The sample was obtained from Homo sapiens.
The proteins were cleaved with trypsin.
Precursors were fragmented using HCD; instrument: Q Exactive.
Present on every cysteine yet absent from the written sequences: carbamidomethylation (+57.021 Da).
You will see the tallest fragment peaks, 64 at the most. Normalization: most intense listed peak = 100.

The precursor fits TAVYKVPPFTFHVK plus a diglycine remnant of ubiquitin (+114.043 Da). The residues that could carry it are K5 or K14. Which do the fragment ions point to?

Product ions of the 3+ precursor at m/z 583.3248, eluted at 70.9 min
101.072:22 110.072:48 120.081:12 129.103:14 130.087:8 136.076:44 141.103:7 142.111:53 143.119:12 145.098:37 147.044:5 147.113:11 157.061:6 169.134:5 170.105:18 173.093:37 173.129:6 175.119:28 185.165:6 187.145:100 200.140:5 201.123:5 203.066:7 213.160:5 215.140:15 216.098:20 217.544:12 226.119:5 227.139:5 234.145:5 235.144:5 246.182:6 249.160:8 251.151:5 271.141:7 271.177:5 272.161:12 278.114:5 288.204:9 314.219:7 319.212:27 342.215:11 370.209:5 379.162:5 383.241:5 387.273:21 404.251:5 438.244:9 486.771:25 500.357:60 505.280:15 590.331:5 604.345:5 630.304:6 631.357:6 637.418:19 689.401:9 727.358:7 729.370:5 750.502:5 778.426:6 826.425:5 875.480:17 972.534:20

There is a fit between y8++ at 486.771, y7 at 875.480 and y8 at 972.534 and K5, and none between y8++ at 486.771, y7 at 875.480 and y8 at 972.534 and K14. It is on K5, making the peptide TAVYK[GG]VPPFTFHVK.

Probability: 99%
Peak annotations:
y1 147.11
y2 246.18
y3 383.24
y5 631.36
y6 778.43
y7 875.48
y7++ 438.24
y8 972.53
y8++ 486.77
b2 173.09
b3 272.16
y1-H2O 129.10
y1-NH3 130.09
a2 145.10
int VYK[GG] 505.28
int VYK[GG]V 604.35
int PFTFH 630.30
int PPFTFH 727.36
int PFTFHV 729.37
immonium H 110.07
immonium F 120.08
immonium Y 136.08